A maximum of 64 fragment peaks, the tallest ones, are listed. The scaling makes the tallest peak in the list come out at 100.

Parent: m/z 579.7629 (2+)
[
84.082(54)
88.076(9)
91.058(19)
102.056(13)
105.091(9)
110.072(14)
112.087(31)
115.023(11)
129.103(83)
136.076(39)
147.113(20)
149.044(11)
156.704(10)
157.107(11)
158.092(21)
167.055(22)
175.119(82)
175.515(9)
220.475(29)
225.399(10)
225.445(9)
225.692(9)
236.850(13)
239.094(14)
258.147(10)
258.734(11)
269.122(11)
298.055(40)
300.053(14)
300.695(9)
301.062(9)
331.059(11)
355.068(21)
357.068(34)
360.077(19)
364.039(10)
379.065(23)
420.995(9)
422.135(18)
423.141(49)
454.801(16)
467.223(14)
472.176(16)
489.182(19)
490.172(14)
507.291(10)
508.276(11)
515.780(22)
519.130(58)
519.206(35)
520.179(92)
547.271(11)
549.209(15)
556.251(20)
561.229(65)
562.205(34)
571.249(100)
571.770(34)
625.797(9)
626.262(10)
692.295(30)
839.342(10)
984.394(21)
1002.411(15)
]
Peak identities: 175.119 (y1); 467.223 (y3); 839.342 (y6); 1002.411 (y7); 692.295 (b5); 984.394 (b7); 157.107 (y1-18); 158.092 (y1-17); 571.249 (prec-17^2); 102.056 (imm(E)); 112.087 (imm(R-17)); 136.076 (imm(Y))
Proposed peptides:
1) RYENEYER (confidence 0.98)
Chemical formula: C49H71N15O18
Mass error: +0.9 ppm
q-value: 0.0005
Protein: Trichoplein keratin filament-binding protein (TCHP, Q9BT92)
Precursor neutral mass: 1157.511 Da
Residues whose order the peaks leave open: E3-E5, Y6-E7

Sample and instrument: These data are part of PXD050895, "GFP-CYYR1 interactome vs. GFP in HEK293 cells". Organism(s): Homo sapiens. The proteins underwent trypsin digestion. Acquired on Q Exactive HF-X with HCD.